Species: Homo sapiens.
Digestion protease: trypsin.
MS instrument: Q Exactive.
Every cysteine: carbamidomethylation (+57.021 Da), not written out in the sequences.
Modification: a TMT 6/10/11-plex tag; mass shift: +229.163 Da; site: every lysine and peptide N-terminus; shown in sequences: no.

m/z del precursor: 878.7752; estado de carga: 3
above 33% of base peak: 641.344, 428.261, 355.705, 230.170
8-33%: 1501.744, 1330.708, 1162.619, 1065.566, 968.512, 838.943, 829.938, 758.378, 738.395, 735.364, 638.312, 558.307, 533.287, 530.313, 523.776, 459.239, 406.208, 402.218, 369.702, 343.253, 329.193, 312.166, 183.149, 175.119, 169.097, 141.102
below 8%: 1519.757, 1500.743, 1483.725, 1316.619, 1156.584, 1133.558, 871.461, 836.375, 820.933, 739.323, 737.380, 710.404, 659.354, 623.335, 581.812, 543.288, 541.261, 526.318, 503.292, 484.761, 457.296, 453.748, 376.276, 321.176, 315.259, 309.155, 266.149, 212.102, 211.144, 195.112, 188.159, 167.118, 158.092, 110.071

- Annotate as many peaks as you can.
  175.119 [y1], 329.193 [y3], 428.261 [y4], 543.288 [y5], 758.378 [y7], 871.461 [y8], 968.512 [y9], 484.761 [y9^2], 1065.566 [y10], 533.287 [y10^2], 1162.619 [y11], 581.812 [y11^2], 1330.708 [y13], 402.218 [b2], 459.239 [b3], 558.307 [b4], 739.323 [b5], 836.375 [b6], 158.092 [y1-NH3], 312.166 [y3-NH3], 641.344 [b5-H3PO4], 738.395 [b6-H3PO4], 530.313 [a4], 141.102 [internal PA-CO], 167.118 [internal PP-CO], 169.097 [internal PA], 183.149 [internal PL-CO], 195.112 [internal PP], 211.144 [internal PL], 266.149 [internal PPA], 541.261 [internal PLSQD], 638.312 [internal PPLSQD], 230.170 [intact tag]

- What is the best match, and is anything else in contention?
  * GDGVT[+79.9663]PPAGTAAPAPPPLSQDVPGR: almost certain, 99%

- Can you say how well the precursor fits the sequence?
  We calculate m/z 878.7757, so the error is -0.6 ppm.

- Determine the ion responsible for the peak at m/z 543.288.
  m/z: 543.288 | Ion: y5 | Description: the last 5 residues (DVPGR), charge 1+